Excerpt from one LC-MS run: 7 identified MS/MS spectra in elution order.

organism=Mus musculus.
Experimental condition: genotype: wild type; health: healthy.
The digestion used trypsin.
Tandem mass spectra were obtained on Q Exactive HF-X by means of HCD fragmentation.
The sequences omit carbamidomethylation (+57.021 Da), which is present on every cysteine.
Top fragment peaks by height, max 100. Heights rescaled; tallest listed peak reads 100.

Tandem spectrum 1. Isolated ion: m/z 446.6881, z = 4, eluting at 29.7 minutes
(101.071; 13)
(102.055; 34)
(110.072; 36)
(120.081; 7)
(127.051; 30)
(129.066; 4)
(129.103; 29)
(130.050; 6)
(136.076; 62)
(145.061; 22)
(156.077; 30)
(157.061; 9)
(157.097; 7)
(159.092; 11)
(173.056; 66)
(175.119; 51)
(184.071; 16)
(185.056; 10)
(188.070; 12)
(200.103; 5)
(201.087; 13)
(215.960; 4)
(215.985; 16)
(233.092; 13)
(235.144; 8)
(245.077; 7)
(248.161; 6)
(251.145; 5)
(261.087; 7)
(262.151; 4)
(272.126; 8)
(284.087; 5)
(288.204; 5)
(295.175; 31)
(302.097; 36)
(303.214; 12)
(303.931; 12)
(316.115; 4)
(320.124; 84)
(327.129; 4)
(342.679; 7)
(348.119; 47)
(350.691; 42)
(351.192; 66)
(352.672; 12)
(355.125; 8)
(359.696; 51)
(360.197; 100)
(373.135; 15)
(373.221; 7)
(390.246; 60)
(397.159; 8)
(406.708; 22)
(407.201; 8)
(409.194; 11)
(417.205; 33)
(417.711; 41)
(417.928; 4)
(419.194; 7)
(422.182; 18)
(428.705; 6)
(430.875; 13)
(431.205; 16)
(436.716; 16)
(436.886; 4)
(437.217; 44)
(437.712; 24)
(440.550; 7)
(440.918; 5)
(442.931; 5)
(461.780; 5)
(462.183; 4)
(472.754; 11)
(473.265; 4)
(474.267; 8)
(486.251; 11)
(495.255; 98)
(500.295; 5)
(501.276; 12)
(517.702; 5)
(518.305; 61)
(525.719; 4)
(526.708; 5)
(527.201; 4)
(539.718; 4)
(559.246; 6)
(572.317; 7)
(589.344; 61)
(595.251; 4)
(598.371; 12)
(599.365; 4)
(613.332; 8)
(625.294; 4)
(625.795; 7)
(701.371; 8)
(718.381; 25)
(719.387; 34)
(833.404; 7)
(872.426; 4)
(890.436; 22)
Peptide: DRHWHEGCFHCSR, probability 90%
Theoretical neutral mass: 1782.7216 Da; Protein: Four and a half LIM domains protein 2 (Fhl2, O70433); Position in protein: 58-70; Species: Mus musculus; Observed mass: 1782.723 Da
Matched peaks:
ion	m/z
immonium E	102.055
immonium H	110.072
immonium F	120.081
immonium W	159.092
y1	175.119
y2	262.151
y9^3	397.159
b3	409.194
y12^4	417.928
y3	422.182
y7^2	462.183
y8-H2O^2	517.702
y8^2	526.708
b8^2	539.718
y4	559.246
parent^3	595.251
Apparently also in the isolation window: EDGARSQK (2+), giving b2 245.077, b3 302.097, b4 373.135, y4 518.305, y5 589.344

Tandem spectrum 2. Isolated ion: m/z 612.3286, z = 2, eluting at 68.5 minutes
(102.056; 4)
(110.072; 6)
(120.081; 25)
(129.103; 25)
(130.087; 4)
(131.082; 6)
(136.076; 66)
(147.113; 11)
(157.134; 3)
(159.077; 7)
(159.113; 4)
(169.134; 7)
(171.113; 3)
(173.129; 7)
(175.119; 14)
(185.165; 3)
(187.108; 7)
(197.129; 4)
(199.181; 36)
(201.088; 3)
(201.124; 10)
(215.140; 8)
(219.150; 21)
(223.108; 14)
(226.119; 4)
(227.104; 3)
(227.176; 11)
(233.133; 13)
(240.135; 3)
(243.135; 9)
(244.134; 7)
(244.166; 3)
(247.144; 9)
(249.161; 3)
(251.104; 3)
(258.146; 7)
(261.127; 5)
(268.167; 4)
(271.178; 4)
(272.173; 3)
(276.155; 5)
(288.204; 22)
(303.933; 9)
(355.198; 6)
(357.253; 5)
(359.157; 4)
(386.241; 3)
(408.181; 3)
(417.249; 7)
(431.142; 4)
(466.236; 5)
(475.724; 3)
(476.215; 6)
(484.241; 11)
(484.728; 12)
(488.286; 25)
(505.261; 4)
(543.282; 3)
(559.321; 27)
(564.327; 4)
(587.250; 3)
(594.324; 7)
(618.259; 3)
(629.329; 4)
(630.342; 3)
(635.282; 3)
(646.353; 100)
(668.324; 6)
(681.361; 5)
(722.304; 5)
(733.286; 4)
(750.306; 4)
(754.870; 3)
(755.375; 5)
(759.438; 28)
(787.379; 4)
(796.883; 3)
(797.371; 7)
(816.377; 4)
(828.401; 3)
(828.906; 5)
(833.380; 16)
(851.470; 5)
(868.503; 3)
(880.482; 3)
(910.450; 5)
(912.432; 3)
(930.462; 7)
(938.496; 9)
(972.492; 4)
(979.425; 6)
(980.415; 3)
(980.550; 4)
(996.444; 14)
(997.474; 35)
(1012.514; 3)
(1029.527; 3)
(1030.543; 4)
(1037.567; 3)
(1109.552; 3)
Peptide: LISLEYGTEAK, probability 95%
Theoretical neutral mass: 1222.6445 Da; Protein: Sterile alpha motif domain-containing protein 9-like (Samd9l, Q69Z37); Position in protein: 1510-1520; Species: Mus musculus; Observed mass: 1222.643 Da
Matched peaks:
ion	m/z
immonium E	102.056
y1-H2O	129.103
y1-NH3	130.087
immonium Y	136.076
y1	147.113
a2	199.181
y2-NH3	201.124
b2	227.176
GTEA internal	359.157
y5	505.261
y6	668.324
y7	797.371
y8	910.450
y9	997.474
Apparently also in the isolation window: VSVSGISYLGNK (2+), giving b2 187.108, y5 594.324, b7 630.342, y9 938.496, y10 1037.567

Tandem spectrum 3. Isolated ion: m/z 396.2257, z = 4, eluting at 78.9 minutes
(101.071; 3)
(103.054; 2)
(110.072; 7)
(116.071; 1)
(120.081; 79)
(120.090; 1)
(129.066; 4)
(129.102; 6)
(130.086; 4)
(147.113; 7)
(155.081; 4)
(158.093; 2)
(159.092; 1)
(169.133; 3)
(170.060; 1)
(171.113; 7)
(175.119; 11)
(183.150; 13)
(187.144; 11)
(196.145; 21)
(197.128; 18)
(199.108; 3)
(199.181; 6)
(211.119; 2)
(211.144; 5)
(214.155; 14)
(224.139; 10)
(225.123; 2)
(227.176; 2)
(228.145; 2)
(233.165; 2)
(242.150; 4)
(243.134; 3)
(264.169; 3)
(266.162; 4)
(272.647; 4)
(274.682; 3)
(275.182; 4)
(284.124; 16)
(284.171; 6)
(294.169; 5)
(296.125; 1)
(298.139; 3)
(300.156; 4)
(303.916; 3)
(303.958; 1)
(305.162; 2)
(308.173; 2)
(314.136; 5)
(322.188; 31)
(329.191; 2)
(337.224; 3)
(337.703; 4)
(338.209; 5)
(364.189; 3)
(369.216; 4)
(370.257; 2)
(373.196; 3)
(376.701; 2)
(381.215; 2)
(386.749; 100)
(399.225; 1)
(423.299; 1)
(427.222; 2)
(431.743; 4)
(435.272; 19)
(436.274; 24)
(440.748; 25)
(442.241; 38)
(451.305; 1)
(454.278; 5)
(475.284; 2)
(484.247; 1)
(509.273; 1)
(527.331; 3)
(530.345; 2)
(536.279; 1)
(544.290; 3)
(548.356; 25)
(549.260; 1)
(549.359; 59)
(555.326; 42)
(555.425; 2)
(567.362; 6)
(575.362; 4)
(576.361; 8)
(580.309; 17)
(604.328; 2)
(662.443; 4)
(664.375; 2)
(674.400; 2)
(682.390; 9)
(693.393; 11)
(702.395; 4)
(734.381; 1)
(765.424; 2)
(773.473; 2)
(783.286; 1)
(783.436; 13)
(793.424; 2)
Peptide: ARVDLFPTDIGLHK, probability 99%
Theoretical neutral mass: 1580.8675 Da; Protein: Protein-glutamine gamma-glutamyltransferase 2 (Tgm2, P21981); Position in protein: 649-662; Species: Mus musculus; Observed mass: 1580.874 Da
Matched peaks:
ion	m/z
immonium H	110.072
immonium F	120.081
y1-H2O	129.102
y1-NH3	130.086
y1	147.113
b2-NH3	211.119
b2	228.145
y2-H2O	266.162
y2	284.171
y8^3	294.169
PTD-H2O internal	296.125
GLH internal	308.173
PTD internal	314.136
DIGL internal	399.225
PTDI internal	427.222
y8-H2O^2	431.743
y8^2	440.748
b4	442.241
y4	454.278
a5	527.331
b5	555.326
y5	567.362
y6-H2O	664.375
a6	674.400
y6	682.390
b6	702.395
y7-H2O	765.424
y7	783.436

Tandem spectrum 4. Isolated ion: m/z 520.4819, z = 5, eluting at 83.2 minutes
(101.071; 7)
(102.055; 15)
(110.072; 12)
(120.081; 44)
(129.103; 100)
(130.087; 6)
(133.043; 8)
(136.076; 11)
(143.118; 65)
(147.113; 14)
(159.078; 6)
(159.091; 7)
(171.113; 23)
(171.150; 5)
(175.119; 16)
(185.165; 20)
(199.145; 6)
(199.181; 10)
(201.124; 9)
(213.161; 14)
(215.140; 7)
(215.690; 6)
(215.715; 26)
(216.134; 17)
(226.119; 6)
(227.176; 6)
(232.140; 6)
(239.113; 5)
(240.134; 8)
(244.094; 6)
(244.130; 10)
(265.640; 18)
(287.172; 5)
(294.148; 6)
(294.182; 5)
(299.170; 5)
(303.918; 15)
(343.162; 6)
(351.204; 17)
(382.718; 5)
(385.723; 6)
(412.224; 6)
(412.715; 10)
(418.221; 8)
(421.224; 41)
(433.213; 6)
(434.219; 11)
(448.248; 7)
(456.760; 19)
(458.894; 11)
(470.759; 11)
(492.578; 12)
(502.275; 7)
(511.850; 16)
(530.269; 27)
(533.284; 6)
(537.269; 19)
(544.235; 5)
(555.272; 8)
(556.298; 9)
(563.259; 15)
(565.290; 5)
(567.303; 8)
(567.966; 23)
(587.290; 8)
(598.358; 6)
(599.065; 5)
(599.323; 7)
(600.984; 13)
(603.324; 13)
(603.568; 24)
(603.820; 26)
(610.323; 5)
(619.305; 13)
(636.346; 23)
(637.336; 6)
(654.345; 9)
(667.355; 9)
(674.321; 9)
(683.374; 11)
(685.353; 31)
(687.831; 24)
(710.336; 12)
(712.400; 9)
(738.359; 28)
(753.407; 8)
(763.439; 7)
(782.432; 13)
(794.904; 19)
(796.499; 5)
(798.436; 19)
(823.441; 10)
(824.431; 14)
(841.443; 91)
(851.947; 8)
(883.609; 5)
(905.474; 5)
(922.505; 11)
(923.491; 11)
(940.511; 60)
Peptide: GLQKEEIVLLTHGDSVDKVADGFK, probability 99%
Theoretical neutral mass: 2597.3701 Da; Protein: GMP synthase [glutamine-hydrolyzing] (Gmps, Q3THK7); Position in protein: 142-165; Species: Mus musculus; Observed mass: 2597.373 Da
Matched peaks:
ion	m/z
immonium Q	101.071
immonium E	102.055
immonium H	110.072
immonium F	120.081
y1-H2O	129.103
y1-NH3	130.087
a2	143.118
y1	147.113
b2	171.113
ADG internal	244.094
y2	294.182
b3	299.170
VADG internal	343.162
y3	351.204
y7^2	382.718
y13^3	458.894
y14^3	492.578
y15^3	530.269
y10^2	533.284
y5	537.269
y16^3	567.966
y17^3	600.984
y12^2	619.305
y6	636.346
b6	685.353
y13^2	687.831
y14^2	738.359
y15^2	794.904
b7	798.436
b16-NH3^2	851.947

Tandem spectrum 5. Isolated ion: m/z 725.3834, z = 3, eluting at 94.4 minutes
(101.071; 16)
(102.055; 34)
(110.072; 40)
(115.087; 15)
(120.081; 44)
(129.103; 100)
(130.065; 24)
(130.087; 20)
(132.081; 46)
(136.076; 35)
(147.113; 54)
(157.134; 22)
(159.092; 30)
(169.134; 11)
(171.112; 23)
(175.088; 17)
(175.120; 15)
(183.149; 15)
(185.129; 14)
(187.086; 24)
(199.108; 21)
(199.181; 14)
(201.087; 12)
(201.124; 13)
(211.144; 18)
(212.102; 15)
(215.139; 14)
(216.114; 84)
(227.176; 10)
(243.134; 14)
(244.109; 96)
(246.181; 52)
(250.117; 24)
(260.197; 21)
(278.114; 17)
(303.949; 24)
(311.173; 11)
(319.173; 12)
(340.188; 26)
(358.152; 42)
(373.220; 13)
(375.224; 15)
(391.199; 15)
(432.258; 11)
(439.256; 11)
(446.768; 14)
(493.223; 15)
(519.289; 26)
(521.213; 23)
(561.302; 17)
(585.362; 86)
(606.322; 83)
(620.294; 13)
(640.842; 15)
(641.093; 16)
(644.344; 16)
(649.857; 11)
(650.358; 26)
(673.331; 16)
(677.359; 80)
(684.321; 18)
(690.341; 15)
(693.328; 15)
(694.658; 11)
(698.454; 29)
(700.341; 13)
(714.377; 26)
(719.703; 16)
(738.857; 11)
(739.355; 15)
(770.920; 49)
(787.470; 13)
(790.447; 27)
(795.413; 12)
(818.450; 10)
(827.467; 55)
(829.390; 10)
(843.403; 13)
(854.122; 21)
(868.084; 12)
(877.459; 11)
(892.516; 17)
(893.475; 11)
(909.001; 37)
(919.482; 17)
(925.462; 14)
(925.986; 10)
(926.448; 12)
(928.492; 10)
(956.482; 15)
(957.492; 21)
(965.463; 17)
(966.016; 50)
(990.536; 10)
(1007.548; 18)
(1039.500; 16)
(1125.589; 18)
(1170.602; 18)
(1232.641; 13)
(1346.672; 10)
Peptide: GWNYILEKYDGHLPIEVK, probability 99%
Theoretical neutral mass: 2173.1208 Da; Protein: Nicotinamide phosphoribosyltransferase (Nampt, Q99KQ4); Position in protein: 100-117; Species: Mus musculus; Observed mass: 2173.128 Da
Matched peaks:
ion	m/z
immonium E	102.055
immonium H	110.072
y1-H2O	129.103
y1-NH3	130.087
immonium Y	136.076
y1	147.113
immonium W	159.092
LP-CO internal	183.149
IL-CO internal	199.181
LP internal	211.144
LE-CO internal	215.139
a2	216.114
IL internal	227.176
LE internal	243.134
b2	244.109
y2	246.181
NY-CO internal	250.117
NY internal	278.114
PIE internal	340.188
b3	358.152
y3	375.224
NYI internal	391.199
PIEV internal	439.256
y8^2	446.768
a4	493.223
b4	521.213
y5	585.362
y11-H2O^2	640.842
y16^3	644.344
y11^2	649.857
y6	698.454
y12^2	714.377
parent-NH3^3	719.703
b12^2	738.857
b12^2 13C	739.355
y13^2	770.920
y14-H2O^2	818.450
y14^2	827.467
y8	892.516
y15^2	909.001
b16-NH3^2	956.482
y16-NH3^2	957.492
y16^2	966.016
y9-NH3	990.536
y9	1007.548
y10	1170.602

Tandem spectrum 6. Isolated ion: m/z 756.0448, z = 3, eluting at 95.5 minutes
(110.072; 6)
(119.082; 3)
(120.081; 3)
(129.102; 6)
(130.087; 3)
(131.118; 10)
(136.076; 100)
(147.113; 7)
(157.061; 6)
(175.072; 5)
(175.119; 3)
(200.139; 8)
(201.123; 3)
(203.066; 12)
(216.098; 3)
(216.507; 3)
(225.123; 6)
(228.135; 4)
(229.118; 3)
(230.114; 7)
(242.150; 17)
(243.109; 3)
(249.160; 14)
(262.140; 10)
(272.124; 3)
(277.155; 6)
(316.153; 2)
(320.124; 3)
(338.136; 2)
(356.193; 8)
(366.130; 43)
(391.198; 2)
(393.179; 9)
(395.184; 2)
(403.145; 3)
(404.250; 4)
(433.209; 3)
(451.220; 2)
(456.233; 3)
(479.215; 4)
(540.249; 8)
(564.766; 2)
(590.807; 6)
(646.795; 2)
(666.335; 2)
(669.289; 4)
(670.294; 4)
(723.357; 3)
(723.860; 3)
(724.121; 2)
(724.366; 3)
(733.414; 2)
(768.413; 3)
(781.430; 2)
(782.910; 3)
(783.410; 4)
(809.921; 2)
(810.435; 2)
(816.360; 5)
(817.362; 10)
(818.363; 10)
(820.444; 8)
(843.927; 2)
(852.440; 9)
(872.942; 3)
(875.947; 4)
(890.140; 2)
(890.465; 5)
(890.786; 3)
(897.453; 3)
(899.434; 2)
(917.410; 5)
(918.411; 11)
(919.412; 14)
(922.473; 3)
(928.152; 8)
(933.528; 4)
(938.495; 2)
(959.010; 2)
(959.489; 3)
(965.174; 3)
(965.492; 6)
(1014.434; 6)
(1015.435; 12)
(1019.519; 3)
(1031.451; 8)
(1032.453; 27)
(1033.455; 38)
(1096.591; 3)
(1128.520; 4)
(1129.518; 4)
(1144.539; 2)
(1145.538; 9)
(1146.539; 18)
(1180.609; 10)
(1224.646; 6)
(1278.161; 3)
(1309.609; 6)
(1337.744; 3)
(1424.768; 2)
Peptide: IDSAEWGVDLPSVEAQLGSHR, probability 90%
Theoretical neutral mass: 2265.1026 Da; Protein: Plectin (Plec, Q9QXS1); Position in protein: 684-704; Species: Mus musculus; Observed mass: 2265.113 Da
Matched peaks:
ion	m/z
immonium H	110.072
y1	175.119
a2	201.123
b2	229.118
b3	316.153
y4	456.233
y11^2	590.807
y7	768.413
y15^2	782.910
y15^2 13C	783.410
y16^2	875.947
y8	897.453
y11	1180.609
Apparently also in the isolation window: IQNIGEQGHMALLGHSLGAYISTLDKEK (4+), giving y1 147.113, b2 242.150, b3 356.193, y3 404.250, y6 733.414, y7 820.444, y8 933.528, y9 1096.591, y11 1224.646, y13 1424.768

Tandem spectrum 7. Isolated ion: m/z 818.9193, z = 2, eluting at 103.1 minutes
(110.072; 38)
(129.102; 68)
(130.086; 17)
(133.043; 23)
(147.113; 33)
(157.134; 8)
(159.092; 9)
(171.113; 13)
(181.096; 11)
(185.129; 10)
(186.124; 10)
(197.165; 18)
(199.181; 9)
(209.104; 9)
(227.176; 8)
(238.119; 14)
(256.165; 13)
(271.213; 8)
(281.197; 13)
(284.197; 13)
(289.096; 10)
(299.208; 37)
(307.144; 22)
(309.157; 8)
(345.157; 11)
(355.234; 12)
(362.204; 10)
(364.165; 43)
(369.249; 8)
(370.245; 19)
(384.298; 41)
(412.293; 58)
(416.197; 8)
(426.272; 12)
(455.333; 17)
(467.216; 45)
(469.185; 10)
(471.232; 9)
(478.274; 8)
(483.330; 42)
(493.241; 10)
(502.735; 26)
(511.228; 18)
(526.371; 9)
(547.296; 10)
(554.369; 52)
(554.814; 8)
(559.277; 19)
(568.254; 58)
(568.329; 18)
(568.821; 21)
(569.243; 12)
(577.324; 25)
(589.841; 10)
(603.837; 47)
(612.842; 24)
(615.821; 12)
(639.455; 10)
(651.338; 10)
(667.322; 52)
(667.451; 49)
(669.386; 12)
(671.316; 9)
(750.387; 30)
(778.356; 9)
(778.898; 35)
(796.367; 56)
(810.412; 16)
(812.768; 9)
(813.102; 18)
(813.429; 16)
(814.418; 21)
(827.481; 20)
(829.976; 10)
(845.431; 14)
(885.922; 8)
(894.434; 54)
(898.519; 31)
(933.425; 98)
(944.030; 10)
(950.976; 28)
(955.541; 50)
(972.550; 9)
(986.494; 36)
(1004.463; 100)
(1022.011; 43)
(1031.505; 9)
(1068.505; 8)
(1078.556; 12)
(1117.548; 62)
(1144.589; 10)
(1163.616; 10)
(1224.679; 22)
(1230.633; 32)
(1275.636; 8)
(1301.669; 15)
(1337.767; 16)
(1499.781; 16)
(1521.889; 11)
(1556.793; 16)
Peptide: RAQDFVQWLMNTK, probability 90%
Theoretical neutral mass: 1635.8191 Da; Protein: Pro-glucagon (Gcg, P55095); Position in protein: 70-82; Species: Mus musculus; Observed mass: 1635.824 Da
Matched peaks:
ion	m/z
y1-H2O	129.102
y1-NH3	130.086
y1	147.113
immonium W	159.092
y3	362.204
b4	471.232
y4	493.241
parent-NH3^2	810.412
b7	845.431
b8	1031.505
b9	1144.589
b10	1275.636
Apparently also in the isolation window: KGLIAAICAGPTALLAHEVGFGCK (3+), giving b2 186.124, b3 299.208, y2 307.144, y3 364.165, b4 412.293, b5 483.330, b6 554.369, y5 568.254, y6 667.322, b7 667.451, y7 796.367, b8 827.481, b9 898.519, y8 933.425, b10 955.541, y9 1004.463, y10 1117.548, b13 1224.679, y11 1230.633, y12 1301.669, b14 1337.767, b16 1521.889, y15 1556.793